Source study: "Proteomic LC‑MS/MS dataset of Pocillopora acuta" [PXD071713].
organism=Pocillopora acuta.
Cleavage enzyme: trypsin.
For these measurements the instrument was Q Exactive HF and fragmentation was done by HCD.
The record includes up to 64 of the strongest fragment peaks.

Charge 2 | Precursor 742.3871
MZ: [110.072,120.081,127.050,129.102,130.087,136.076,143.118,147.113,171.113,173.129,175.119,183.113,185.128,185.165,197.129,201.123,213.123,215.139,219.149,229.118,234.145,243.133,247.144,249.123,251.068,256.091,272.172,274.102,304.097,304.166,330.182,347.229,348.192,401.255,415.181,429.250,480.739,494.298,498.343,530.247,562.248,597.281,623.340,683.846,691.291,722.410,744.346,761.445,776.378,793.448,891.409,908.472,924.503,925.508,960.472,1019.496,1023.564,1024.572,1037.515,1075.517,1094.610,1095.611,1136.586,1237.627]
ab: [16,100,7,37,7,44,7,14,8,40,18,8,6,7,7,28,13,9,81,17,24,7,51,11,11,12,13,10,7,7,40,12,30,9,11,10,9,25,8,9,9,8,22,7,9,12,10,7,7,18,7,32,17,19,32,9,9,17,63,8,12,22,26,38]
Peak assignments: 147.113: y1 +K, 234.145: y2 +S, 347.229: y3 +I, 494.298: y4 +F, 623.340: y5 +E, 722.410: y6 +V, 793.448: y7 +A, 908.472: y8 +D, 1037.515: y9 +E, 1136.586: y10 +V, 1237.627: y11 +T, 247.144: b2 +VF, 348.192: b3 +T, 129.102: y1-18, 130.087: y1-17, 1019.496: y9-18, 683.846: y12-18^2+, 330.182: b3-18, 429.250: b4-18, 219.149: a2, 143.118: internal AV-28, 171.113: internal AV, 173.129: internal TV-28, 183.113: internal TV-18, 201.123: internal TV, 229.118: internal VE, 249.123: internal FT, 415.181: internal VEDA, 120.081: imm. F
Peptide call: VFTVEDAVEFISK, firm
Mods: none; Elemental formula: C69H106N14O22; Precursor error: -0.6 ppm; Explained intensity: 65%; Backbone bonds with an ion: 11 of 12; Measured neutral mass: 1482.760 Da; Residues the ladder does not order: V1-F2